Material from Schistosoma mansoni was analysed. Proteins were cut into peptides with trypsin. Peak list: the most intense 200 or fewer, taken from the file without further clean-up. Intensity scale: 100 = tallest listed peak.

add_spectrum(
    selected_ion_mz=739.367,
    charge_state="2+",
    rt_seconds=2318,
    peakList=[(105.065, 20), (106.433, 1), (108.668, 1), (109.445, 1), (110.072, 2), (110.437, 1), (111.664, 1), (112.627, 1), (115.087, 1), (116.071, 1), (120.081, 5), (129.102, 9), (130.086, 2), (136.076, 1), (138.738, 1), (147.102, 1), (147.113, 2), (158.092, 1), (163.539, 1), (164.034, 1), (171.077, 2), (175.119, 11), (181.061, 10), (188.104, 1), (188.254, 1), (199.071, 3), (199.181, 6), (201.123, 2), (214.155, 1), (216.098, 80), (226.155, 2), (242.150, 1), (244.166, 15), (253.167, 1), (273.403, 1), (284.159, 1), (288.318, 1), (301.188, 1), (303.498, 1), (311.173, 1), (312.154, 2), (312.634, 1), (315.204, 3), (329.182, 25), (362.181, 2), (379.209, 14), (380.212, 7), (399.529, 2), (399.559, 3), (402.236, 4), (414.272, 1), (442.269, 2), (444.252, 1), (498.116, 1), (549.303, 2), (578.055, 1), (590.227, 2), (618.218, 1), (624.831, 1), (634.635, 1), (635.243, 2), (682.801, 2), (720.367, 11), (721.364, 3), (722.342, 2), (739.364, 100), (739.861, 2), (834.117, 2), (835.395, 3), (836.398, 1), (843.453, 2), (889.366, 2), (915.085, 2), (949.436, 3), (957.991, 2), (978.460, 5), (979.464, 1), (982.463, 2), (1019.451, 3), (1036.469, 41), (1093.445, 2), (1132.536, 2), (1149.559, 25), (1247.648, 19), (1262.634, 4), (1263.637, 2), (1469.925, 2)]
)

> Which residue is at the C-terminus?
K = lysine.

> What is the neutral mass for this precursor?
Result 1476.719 Da; calc: (m/z − 1.00728) × 2.

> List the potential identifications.
SQIISNDGNFSAPK
Posterior probability: 99%
Close rivals: none found

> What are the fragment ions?
immonium F 120.08
y1-18 129.10
y1-17 130.09
y1 147.11
a2 188.10
b2-17 199.07
int IS 201.12
int QI-28 214.16
b2 216.10
y2-18 226.16
int QI 242.15
y2 244.17
a3 301.19
b3-18 311.17
b3-17 312.15
y3 315.20
b3 329.18
y4 402.24
a4 414.27
b4 442.27
y5 549.30
y7 720.37
y7 isotope 721.36
prec^2+ 739.36
prec^2+ isotope 739.86
y8 835.40
y8 isotope 836.40
y9 949.44
y10-17 1019.45
y10 1036.47
y11-17 1132.54
y11 1149.56
y12 1262.63
y12 isotope 1263.64

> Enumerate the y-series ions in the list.
y1, y2, y3, y4, y5, y7, y8, y9, y10, y11 and y12.

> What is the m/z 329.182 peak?
The ion observed at m/z 329.182 is b3. It represents the first 3 residues (SQI), charge 1+.

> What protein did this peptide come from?
SH2 domain-containing protein (A0A5K4FAP3), residues 1093 to 1106 (other genes whose proteins hold it: 1).